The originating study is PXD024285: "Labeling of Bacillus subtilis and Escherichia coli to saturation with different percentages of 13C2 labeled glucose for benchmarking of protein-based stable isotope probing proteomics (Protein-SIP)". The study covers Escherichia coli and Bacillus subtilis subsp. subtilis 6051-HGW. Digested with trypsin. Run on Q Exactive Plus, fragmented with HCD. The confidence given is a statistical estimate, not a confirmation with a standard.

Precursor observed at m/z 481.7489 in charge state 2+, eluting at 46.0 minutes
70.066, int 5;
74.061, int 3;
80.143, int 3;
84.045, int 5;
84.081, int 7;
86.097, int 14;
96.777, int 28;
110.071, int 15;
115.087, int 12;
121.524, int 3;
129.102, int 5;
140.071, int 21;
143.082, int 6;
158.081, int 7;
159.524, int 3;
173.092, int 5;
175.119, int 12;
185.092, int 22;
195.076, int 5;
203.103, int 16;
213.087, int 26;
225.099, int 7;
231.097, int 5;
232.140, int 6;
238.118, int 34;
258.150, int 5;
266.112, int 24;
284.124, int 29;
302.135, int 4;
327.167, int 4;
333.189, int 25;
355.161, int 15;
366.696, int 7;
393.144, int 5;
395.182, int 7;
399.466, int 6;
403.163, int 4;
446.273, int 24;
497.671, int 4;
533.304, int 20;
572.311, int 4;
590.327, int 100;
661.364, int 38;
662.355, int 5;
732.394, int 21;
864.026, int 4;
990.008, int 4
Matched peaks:
590.327	y6
661.364	y7
284.124	b3-H2O
213.087	b2-H2O
333.189	y3
446.273	y4
732.394	y8
533.304	y5
203.103	a2
355.161	b4-H2O
86.097	imm(L/I)
175.119	y1
115.087	internal AA-CO
143.082	internal AA
232.140	y2
231.097	b2
173.092	internal TA
84.045	imm(E-H2O)
258.150	y5-H2O^2+
302.135	b3
572.311	y6-H2O
74.061	imm(T)
Peptide: ETAAGSLTGR
Conf.: confident, 99%
Theoretical neutral mass: 961.4829 Da; Precursor mass error: +0.4 ppm; Share of listed intensity explained: 62%; Bonds covered: 8 of 9; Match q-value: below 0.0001; Protein's organism: Escherichia coli; Stretches of unproven order: E1-T2